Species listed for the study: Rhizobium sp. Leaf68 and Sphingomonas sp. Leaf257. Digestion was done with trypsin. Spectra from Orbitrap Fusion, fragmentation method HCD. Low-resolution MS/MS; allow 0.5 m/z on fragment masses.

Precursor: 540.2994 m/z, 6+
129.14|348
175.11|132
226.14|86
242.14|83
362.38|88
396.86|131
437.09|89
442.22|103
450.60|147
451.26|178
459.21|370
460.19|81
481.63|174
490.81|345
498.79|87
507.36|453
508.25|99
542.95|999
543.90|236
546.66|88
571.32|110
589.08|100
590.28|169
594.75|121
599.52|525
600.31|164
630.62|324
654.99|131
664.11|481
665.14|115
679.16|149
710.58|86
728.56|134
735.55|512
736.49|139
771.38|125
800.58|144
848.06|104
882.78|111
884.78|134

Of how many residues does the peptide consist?
30 residues long.

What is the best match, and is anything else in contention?
IKDTLKPGTPHAPLPAGSEELALGRLDHFR (99%)

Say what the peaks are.
175.11 (y1 +R); 459.21 (y3 +HF); 507.36 (y8^2+); 542.95 (y9^2+ +A); 599.52 (y10^2+ +L); 664.11 (y11^2+ +E); 728.56 (y12^2+ +E); 800.58 (y14^2+ +GS); 884.78 (y16^2+ +PA); 242.14 (b2 +IK); 571.32 (b5 +DTL); 630.62 (b12^2+); 679.16 (b13^2+ +P); 735.55 (b14^2+ +L); 848.06 (b17^2+ +PAG); 442.22 (y3-17); 594.75 (b11^2+ or b18^3+); 460.19 (y3 isotope)

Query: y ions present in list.
y1, y3, y8, y9, y10, y11, y12, y14 and y16.